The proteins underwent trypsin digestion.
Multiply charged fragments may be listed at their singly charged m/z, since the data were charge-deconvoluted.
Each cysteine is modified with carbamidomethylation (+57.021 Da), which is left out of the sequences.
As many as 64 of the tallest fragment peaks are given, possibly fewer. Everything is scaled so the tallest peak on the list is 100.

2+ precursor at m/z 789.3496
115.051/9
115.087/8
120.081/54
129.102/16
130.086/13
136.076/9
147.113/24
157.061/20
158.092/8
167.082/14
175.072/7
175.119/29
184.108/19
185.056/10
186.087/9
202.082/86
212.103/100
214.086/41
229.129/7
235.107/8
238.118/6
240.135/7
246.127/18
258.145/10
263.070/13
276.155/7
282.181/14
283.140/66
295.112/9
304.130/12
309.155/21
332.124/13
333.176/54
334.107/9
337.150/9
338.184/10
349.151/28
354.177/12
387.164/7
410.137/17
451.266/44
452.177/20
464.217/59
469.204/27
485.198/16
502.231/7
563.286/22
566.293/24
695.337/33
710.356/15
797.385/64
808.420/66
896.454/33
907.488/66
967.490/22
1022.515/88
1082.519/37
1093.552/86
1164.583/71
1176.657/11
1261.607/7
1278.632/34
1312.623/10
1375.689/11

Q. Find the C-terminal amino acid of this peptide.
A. Lysine (K).

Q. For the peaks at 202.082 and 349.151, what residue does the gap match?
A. Subtraction gives 147.069, which matches the residue mass of phenylalanine (F) (147.068).

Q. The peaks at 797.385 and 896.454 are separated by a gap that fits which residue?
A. Taking the difference yields 99.069, in agreement with valine (V), residue mass 99.068.

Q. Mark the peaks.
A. 147.113 y1 +K; 276.155 y2 +E; 333.176 y3 +G; 464.217 y4 +M; 563.286 y5 +V; 710.356 y6 +F; 797.385 y7 +S; 896.454 y8 +V; 967.490 y9 +A; 1082.519 y10 +D; 202.082 b2 +SN; 349.151 b3 +F; 129.102 y1-H2O; 130.086 y1-NH3; 258.145 y2-H2O; 1312.623 y12-CH4SO; 185.056 b2-NH3; 332.124 b3-NH3; 334.107 int M[Oxidation]DA; 410.137 int FM[Oxidation]D; 120.081 imm F

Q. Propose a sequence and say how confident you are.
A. SNFM[Oxidation]DAVSFVMGEK
Match confidence: 99%

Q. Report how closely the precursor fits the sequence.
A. The m/z should be 789.3524 in theory, so the error is -3.5 ppm.

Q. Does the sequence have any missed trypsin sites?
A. The peptide contains none.